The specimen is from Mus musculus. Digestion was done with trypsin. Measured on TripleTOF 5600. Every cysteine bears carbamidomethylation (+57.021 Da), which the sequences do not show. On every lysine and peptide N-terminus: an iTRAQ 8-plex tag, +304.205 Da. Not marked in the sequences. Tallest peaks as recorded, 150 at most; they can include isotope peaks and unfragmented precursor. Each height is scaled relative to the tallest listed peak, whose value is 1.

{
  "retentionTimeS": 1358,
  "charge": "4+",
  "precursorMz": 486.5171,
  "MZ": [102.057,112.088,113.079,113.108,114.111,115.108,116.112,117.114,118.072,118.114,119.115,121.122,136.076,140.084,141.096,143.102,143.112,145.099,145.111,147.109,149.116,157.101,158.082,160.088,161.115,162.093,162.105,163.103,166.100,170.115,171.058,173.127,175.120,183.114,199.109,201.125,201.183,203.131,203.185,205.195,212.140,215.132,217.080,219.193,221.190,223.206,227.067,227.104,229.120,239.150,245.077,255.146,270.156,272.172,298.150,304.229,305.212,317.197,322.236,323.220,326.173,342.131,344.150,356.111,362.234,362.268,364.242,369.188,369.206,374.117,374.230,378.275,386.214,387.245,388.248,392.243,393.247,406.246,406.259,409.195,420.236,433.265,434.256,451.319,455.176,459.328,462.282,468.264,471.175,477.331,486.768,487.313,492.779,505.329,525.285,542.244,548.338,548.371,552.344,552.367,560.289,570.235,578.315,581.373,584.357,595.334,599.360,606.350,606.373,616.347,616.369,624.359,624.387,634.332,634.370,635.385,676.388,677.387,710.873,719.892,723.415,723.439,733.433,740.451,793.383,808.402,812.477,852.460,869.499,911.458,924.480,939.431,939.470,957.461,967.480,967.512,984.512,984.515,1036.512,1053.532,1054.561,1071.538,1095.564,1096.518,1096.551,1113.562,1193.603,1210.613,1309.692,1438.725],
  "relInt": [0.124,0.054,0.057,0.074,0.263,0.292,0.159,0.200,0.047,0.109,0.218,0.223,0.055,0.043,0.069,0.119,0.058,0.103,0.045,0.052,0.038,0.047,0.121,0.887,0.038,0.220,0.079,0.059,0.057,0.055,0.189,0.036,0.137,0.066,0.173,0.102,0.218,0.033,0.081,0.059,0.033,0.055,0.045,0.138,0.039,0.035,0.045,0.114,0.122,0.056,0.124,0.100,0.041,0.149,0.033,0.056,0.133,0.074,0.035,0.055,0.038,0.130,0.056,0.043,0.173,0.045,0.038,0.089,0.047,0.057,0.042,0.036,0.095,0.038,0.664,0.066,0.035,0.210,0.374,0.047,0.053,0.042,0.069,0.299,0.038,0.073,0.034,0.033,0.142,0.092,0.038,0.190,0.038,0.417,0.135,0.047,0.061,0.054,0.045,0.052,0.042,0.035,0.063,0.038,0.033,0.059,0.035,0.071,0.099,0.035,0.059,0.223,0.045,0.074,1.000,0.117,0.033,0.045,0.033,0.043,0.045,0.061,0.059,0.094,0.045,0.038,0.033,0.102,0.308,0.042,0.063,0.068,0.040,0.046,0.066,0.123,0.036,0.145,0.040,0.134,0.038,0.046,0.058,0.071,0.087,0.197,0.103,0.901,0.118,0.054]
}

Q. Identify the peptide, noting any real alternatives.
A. TVEVPEDEVVRNPR (confident)

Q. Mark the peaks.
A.
112.088	R-NH3 immonium
113.108	reporter
114.111	reporter
115.108	reporter
116.112	reporter
117.114	reporter
118.114	reporter
119.115	reporter
121.122	reporter
175.120	y1
199.109	internal PE-CO
217.080	internal ED-CO
227.067	internal ED-H2O
227.104	internal PE
229.120	internal VE
245.077	internal ED
255.146	y2-NH3
272.172	y2
305.212	whole tag
326.173	internal EVP
342.131	internal PED
356.111	internal EDE-H2O
369.188	y3-NH3
374.117	internal EDE
386.214	y3
406.259	b1
477.331	a2
505.329	b2
525.285	y4-NH3
570.235	internal PEDEV
606.373	a3
624.359	y5-NH3
634.370	b3
723.415	y6-NH3
733.433	b4
740.451	y6
812.477	b5-H2O
852.460	y7-NH3
869.499	y7
984.515	y8
1095.564	y9-H2O
1113.562	y9
1193.603	y10-NH3
1210.613	y10
1309.692	y11
1438.725	y12

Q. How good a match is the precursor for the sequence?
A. Calculated m/z: 486.5179; error: -1.7 ppm.

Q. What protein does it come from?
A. Protein LYRIC (Mtdh, Q80WJ7), residues 131 to 144.

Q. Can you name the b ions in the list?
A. b1, b2, b3 and b4.